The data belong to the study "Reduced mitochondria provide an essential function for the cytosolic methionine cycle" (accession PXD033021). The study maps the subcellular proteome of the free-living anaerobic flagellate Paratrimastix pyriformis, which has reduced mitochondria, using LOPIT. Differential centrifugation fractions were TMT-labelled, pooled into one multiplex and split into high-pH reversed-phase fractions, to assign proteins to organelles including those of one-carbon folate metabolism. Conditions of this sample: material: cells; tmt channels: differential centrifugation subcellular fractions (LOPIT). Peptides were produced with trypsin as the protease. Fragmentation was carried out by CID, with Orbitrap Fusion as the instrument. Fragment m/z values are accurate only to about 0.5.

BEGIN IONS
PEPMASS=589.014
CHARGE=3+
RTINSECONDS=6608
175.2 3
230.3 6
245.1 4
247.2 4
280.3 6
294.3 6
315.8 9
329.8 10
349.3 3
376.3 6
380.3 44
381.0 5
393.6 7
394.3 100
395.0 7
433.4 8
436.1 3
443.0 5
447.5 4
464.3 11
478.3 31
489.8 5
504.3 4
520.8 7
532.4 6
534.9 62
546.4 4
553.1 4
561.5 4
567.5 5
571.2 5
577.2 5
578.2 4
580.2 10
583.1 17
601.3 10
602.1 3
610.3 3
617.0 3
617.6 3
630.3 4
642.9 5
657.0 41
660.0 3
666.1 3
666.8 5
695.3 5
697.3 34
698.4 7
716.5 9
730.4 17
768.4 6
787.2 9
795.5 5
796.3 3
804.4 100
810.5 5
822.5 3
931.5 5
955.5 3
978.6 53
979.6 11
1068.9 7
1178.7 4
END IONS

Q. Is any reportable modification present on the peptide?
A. Yes, as follows: a TMT 6/10/11-plex tag on the N-terminus and a TMT 6/10/11-plex tag on K1.

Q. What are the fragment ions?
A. [(175.2, "y1 +R"), (697.3, "y5"), (349.3, "y5^2"), (810.5, "y6 +L"), (978.6, "y8 +PA"), (489.8, "y8^2"), (1178.7, "y10 +AE"), (329.8, "b2^2 +(+229.16)-K(+229.16)A"), (394.3, "b3^2 +E"), (955.5, "b5 +PA"), (478.3, "b5^2"), (1068.9, "b6 +L"), (534.9, "b6^2"), (657.0, "b8^2 +PF"), (730.4, "b9^2 +F"), (787.2, "b10-18^2 or b3"), (698.4, "y5 13C"), (979.6, "y8 13C")]

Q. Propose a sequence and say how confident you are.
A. {"(+229.16)-K(+229.16)AEPALPFFMR": "99%"}